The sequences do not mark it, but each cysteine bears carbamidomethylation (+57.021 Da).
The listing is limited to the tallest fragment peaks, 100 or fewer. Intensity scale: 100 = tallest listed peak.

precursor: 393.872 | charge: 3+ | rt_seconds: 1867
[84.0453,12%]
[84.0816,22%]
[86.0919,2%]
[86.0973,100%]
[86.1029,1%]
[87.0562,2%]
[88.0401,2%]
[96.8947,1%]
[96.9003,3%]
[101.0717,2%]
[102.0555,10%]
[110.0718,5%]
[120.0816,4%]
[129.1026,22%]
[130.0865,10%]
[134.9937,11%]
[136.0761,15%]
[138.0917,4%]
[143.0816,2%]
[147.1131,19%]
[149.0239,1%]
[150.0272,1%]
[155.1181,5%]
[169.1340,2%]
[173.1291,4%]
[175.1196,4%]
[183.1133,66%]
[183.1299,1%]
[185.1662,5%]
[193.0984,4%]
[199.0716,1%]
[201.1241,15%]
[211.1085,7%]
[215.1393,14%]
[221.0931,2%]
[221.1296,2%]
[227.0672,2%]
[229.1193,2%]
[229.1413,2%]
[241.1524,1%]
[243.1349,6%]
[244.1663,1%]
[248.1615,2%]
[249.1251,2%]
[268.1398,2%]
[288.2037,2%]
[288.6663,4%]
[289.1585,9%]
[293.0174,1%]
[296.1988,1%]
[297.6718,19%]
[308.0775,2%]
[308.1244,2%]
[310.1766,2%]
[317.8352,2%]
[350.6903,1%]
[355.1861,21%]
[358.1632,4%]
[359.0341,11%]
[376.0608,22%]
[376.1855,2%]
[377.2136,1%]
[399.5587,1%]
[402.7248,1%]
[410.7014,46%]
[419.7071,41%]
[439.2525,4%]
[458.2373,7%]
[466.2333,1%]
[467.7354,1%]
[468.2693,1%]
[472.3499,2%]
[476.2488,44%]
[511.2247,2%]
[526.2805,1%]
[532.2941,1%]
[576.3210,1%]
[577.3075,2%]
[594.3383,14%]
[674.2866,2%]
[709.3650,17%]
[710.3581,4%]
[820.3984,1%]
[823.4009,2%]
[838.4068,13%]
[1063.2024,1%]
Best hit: EVIEDQRYK
Confidence in the match: 99%
Modified residues: none | Monoisotopic mass: 1178.5932 Da | Protein's organism: Mus musculus | Precursor neutral mass: 1178.594 Da | Residues the ladder does not order: E1-V2, Q6-R7
Fragment assignments:
* 84.0453 = imm. E-H2O
* 84.0816 = imm. K-NH3
* 86.0973 = imm. L/I
* 88.0401 = imm. D
* 101.0717 = imm. Q
* 102.0555 = a1
* 129.1026 = y1-H2O
* 130.0865 = y1-NH3
* 136.0761 = imm. Y
* 147.1131 = y1
* 201.1241 = a2
* 211.1085 = b2-H2O
* 215.1393 = int IE-CO
* 229.1193 = b2
* 243.1349 = int IE
* 289.1585 = y4-NH3++
* 297.6718 = y4++
* 310.1766 = y2
* 317.8352 = y7+++
* 355.1861 = y5++
* 358.1632 = int IED
* 410.7014 = y6-H2O++
* 419.7071 = y6++
* 467.7354 = y7-NH3++
* 476.2488 = y7++
* 577.3075 = y4-NH3
* 594.3383 = y4
* 709.3650 = y5
* 820.3984 = y6-H2O
* 838.4068 = y6

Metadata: Source species: Mus musculus. Recorded for this sample: material: primary hepatocytes; genotype: liver-specific Cluh knockout. Digestion enzyme: trypsin. Data were collected with HCD fragmentation on Q Exactive.